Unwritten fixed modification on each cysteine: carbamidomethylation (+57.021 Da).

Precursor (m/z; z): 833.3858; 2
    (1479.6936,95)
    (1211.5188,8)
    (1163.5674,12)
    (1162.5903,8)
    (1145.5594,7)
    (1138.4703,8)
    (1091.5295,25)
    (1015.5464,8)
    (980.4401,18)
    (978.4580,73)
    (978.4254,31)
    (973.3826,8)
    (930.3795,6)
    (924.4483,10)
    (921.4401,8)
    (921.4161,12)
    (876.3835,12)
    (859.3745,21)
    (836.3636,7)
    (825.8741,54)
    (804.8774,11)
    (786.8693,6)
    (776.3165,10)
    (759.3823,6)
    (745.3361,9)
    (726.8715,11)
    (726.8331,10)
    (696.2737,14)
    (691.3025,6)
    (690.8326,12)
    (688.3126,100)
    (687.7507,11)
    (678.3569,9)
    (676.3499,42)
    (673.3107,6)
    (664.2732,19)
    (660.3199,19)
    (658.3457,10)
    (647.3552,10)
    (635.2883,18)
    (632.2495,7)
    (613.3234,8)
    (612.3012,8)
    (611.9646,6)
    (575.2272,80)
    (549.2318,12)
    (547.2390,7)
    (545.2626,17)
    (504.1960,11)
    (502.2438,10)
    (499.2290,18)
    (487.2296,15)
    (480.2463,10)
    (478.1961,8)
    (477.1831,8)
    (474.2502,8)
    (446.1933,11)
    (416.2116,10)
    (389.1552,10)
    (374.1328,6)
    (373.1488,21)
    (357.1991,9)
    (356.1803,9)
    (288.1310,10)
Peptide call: GEWMALGNMLETGEK 99%
PTMs: none | Molecular formula: C71H112N18O24S2 | Backbone bonds with an ion: 9 of 14 | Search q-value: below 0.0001 | From protein: Sulfatase-modifying factor enzyme-like domain-containing protein (Amuc_1788, B2UMQ0) | Protein positions: 408-422 | Measured neutral mass: 1664.757 Da
Fragment ions: b6 (688.31); y13 (1479.69); b5 (575.23); y9 (978.46); y6 (676.35); y10 (1091.53); b3 (373.15); b8 (859.37); a6 (660.32); y5-H2O (545.26); y14²⁺ (804.88); b4 (504.20); y4-H2O (416.21); y6-H2O (658.35); b7 (745.34); y8 (921.44); y11 (1162.59); b9-NH3 (973.38); y11-NH3 (1145.56)

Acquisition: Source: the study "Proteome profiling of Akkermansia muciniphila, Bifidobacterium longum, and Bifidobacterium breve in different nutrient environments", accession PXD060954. Sample species: Akkermansia muciniphila ATCC BAA-835. Sample conditions: strain: ATCC BAA-835; treatment: monoculture; medium: BHI base medium; material: cell pellet; time: 24 h. Enzyme: trypsin. Analysis was carried out on timsTOF Pro.